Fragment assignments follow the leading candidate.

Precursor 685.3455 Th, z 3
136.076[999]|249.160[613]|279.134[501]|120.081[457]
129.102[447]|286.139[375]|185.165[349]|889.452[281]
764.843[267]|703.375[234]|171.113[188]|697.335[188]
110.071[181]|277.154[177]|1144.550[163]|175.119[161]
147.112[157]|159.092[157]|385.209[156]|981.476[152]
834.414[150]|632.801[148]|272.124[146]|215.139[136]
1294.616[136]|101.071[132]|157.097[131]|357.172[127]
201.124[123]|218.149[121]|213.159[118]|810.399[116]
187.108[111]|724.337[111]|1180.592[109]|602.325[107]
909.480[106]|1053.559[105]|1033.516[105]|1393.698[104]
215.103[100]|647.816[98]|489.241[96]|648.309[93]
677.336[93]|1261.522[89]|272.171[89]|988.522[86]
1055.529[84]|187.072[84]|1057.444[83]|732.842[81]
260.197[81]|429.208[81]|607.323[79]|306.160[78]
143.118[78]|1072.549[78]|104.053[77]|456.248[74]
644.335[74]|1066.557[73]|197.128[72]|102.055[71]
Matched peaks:
ion	m/z
y1	147.112
y2	218.149
y10	1033.516
y11	1180.592
y12	1294.616
y12++	647.816
y13	1393.698
y17++	889.452
b2	277.154
y1-H2O	129.102
y2-NH3	201.124
a2	249.160
internal-LGD	286.139
internal-GDLV	385.209
Imm-F	120.081
Imm-Y	136.076
Likeliest peptide: YLGDLVVNFDDSGVVKDAK (confidence 0.90)
Monoisotopic mass: 2053.0368 Da | Share of listed intensity explained: 42% | Cleavages seen: 7 of 18 | Stretches of unproven order: Y1-L2, G3-V6, D10-D17
Looks chimeric with: KDGQPGNLVYFMTIENAR (3+, m/z 685.01): y1 175.119, b4 429.208, y4 489.241, y5 602.325, y6 703.375, y7 834.414, b9 909.480, y8 981.476, y9 1144.550

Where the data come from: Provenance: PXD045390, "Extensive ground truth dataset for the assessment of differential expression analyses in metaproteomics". Digested with trypsin. Measured on Orbitrap Exploris 480 (HCD).